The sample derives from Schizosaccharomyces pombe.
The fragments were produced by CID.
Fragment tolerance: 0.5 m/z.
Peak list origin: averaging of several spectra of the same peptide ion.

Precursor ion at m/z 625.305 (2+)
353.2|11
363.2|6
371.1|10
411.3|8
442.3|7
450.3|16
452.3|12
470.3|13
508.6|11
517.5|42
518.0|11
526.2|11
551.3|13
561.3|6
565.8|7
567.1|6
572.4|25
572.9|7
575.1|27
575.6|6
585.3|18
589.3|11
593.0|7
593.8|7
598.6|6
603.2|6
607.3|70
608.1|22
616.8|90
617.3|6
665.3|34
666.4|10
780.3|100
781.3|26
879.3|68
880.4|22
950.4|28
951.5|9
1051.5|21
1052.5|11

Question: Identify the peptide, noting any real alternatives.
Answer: TPTAVDNTSTSR, probability 99%

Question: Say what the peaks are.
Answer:
mz,ion
353.2,b4-H2O
363.2,y3
371.1,b4
442.3,a5
450.3,y4
452.3,b5-H2O
470.3,b5
526.2,y10++
551.3,y5
565.8,y11-H2O++
575.1,y11++
585.3,b6
665.3,y6
666.4,y6 iso1
780.3,y7
781.3,y7 iso1
879.3,y8
880.4,y8 iso1
950.4,y9
951.5,y9 iso1
1051.5,y10
1052.5,y10 iso1

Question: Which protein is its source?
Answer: Uncharacterized protein PYUK71.03c (SPAPYUK71.03c, Q9UT00), residues 872 to 883.

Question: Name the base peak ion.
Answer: The m/z 780.3 peak is y7, meaning the last 7 residues (DNTSTSR), charge 1+.

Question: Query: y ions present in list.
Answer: y3, y4, y5, y6, y7, y8, y9, y10 and y11.

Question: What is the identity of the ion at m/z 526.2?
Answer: The m/z 526.2 peak is y10++, meaning the last 10 residues (TAVDNTSTSR), charge 2+.